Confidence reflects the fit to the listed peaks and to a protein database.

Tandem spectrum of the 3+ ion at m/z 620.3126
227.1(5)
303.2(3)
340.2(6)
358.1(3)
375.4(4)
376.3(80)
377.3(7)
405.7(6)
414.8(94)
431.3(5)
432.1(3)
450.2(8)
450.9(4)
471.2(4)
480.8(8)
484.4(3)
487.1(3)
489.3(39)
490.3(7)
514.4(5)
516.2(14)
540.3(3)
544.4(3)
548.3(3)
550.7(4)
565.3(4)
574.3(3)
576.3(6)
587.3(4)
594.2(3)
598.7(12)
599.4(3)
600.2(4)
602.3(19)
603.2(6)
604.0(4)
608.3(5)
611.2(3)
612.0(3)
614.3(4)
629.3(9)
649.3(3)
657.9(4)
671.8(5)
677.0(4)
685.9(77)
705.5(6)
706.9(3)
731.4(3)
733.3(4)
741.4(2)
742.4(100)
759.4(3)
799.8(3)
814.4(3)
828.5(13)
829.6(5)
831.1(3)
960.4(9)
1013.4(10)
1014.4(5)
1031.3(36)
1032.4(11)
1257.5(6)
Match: NQDEESQEAPELLK[+229.1629]
Estimated confidence: confident, 99%
Calculated monoisotopic mass: 1857.9159 Da
Matched intensity: 79%
Cleavages seen: 8 of 13
Residues whose order the peaks leave open: N1-D3, E5-E8
Interpreted peaks:
340.2: b3-H2O
358.1: b3
376.3: y1
377.3: y1 M+1
414.8: y5(2+)
450.2: y6(2+)
480.8: b8(2+)
487.1: b4
489.3: y2
490.3: y2 M+1
516.2: b9(2+)
602.3: y3
603.2: y3 M+1
629.3: b11(2+)
685.9: b12(2+)
731.4: y4
733.3: b13-H2O(2+)
742.4: b13(2+)
828.5: y5
829.6: y5 M+1
960.4: b8
1013.4: b9-H2O
1031.3: b9
1032.4: b9 M+1
1257.5: b11

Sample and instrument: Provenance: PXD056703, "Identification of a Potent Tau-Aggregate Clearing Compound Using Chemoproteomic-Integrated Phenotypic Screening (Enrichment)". The sample analysed here came from Homo sapiens. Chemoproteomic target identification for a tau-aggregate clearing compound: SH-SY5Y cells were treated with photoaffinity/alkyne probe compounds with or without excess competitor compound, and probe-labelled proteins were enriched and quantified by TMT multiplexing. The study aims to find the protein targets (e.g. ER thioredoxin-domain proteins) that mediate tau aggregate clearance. The peptides result from digestion with trypsin. These are CID spectra acquired on Orbitrap Fusion Lumos. Fragments were measured at unit resolution, so match them within 0.5 m/z.